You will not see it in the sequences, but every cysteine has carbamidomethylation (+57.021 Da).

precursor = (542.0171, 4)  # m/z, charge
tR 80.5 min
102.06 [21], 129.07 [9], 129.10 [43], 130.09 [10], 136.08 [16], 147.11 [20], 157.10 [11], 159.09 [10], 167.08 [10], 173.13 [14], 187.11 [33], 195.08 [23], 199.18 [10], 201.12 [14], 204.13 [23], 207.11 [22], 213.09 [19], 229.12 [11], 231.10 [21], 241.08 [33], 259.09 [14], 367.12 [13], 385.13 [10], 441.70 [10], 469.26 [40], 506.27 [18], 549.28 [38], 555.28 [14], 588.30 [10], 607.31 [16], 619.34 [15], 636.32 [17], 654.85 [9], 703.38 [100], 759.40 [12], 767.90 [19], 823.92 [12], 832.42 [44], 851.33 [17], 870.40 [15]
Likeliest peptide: EESGVEEPAHRAGIEIQEGK - 0.99
PTMs: none
Chemical formula: C90H145N27O35
Precursor error: -0.2 ppm
Explained intensity: 70%
Bond coverage: 10 of 19
Taxon: Homo sapiens
Precursor neutral mass: 2164.039 Da
Assigned peaks: 703.38 [y13(2+)], 832.42 [y15(2+)], 129.10 [y1-H2O], 469.26 [y13(3+)], 187.11 [y2-NH3], 241.08 [b2-H2O], 204.13 [y2], 102.06 [a1], 231.10 [a2], 147.11 [y1], 767.90 [y14(2+)], 636.32 [y18(3+)], 607.31 [y17(3+)], 619.34 [y11(2+)], 201.12 [int VE-CO], 259.09 [b2], 555.28 [y15(3+)], 823.92 [y15-NH3(2+)], 229.12 [int VE], 157.10 [int GV], 130.09 [y1-NH3], 385.13 [b4-H2O], 588.30 [y16(3+)], 129.07 [int AG], 654.85 [y12(2+)]

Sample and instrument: Sample organism: Homo sapiens. The sample: material: colorectal tissue, microdissected cells (FFPE); clinical group: normal mucosa. Peptides were produced with trypsin as the protease. Frag. method: HCD.